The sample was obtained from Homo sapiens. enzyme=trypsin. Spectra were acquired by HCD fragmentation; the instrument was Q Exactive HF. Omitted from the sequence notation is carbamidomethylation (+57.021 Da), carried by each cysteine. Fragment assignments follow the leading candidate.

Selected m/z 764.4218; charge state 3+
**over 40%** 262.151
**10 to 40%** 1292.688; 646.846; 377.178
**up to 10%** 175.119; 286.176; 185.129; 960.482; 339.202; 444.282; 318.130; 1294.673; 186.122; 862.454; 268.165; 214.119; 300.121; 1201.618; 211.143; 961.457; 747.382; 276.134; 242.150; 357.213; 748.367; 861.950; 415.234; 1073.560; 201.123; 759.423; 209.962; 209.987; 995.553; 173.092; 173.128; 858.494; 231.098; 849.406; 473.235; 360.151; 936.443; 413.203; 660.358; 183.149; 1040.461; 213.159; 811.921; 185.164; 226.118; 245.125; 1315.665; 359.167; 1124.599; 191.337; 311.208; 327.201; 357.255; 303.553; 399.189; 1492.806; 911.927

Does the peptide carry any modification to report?
No reportable modification.

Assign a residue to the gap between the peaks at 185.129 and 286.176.
The distance between the peaks is 101.047, which fits the residue mass of threonine (T), 101.048.

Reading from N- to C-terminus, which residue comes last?
Lysine, symbol K.

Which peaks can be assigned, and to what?
ion	m/z
y12	1292.688
y12²⁺	646.846
b3	286.176
b2	185.129
b4-H2O	339.202
y4	444.282
internal TES	318.130
y16²⁺ M+1	862.454
b3-H2O	268.165
internal DSP	300.121
b4	357.213
y16²⁺	861.950
y7	759.423
y9	995.553
y8	858.494
internal DSPI	413.203
y6	660.358
y10	1124.599
y14	1492.806

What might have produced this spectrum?
LATALVTESIPAEHVVTDSPIK (99%)

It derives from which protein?
Versican core protein (VCAN, P13611), residues 2207 to 2228.

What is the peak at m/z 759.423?
The identity of the m/z 759.423 peak is y7: the last 7 residues (VTDSPIK), charge 1+.

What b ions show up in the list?
b2, b3 and b4.

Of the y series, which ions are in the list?
y4, y6, y7, y8, y9, y10, y12, y14 and y16.